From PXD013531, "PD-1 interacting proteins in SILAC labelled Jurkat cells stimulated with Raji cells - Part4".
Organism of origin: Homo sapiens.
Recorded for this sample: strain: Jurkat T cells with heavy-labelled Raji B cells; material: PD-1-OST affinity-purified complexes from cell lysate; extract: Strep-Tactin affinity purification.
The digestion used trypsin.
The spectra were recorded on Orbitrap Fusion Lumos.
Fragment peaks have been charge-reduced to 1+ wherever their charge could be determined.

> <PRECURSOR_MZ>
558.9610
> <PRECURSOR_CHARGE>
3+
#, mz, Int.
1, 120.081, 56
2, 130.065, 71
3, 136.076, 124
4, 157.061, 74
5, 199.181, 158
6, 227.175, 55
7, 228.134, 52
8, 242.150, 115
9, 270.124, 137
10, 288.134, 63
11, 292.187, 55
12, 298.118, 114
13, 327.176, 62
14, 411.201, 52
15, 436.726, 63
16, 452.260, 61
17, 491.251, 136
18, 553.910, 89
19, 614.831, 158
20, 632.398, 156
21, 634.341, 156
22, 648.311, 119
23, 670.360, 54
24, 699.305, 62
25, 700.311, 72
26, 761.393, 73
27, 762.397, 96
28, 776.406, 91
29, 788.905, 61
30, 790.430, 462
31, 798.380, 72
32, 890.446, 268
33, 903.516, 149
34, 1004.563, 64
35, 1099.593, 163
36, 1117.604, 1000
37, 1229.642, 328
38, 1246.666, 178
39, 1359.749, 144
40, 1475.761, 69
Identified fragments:
  288.134 a_2
  292.187 y_2
  298.118 b_2-H2O
  411.201 b_3-H2O
  452.260 y_8^2
  614.831 y_11-H2O^2
  634.341 y_5
  790.430 y_7
  903.516 y_8
  1004.563 y_9
  1229.642 y_11-NH3
  1246.666 y_11
  1359.749 y_12
Possible peptides:
1. EWIQNTLGVNVEHK[Label:13C(6)15N(2)] 99%
Chemical formula: C68[13C]6H115N19[15N]2O23
Monoisotopic mass: 1673.8617 Da
Precursor mass error: -0.3 ppm
Intensity explained: 36%
Backbone bonds with an ion: 7 of 13
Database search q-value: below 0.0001
Source protein: Alkyldihydroxyacetonephosphate synthase, peroxisomal (AGPS, O00116)
Residues: 130-143
Species: Homo sapiens
Observed mass: 1673.861 Da